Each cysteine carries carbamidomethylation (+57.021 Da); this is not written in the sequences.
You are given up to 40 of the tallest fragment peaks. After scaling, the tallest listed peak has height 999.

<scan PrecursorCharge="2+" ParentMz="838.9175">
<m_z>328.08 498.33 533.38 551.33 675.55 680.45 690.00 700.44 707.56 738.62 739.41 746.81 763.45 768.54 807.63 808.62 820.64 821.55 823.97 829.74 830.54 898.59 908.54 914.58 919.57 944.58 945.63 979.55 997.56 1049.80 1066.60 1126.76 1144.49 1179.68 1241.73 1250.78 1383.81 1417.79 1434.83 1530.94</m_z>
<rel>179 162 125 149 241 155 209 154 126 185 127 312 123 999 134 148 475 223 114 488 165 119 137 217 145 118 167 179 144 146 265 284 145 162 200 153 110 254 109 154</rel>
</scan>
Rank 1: ALNHDFAEVFTGDIK
Match confidence: 99%
Molecular formula: C76H113N19O24
Theoretical neutral mass: 1675.8206 Da
Share of listed intensity explained: 35%
Cleavages seen: 9 of 14
Source protein: Uncharacterized protein (NWMN_0725, A0A0H3K7K3)
Peaks accounted for: 829.74 is parent-H2O 2+, 746.81 is y13 2+, 1126.76 is y10, 1417.79 is b13, 690.00 is y12 2+, 1241.73 is y11, 979.55 is y9 or b9-H2O, 680.45 is y6 or b6-H2O, 1530.94 is b14, 551.33 is b5, 997.56 is b9, 908.54 is y8, 533.38 is y5 or b5-H2O, 898.59 is b8

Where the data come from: The sample analysed here came from Staphylococcus aureus subsp. aureus str. Newman. The sample: strain: Newman; material: cells; medium: chemically defined medium without methionine; treatment: methionine addition after methionine deprivation; dose: 10 mM methionine. Proteins were cut into peptides with trypsin. Expect fragment mass errors of up to 0.5 m/z.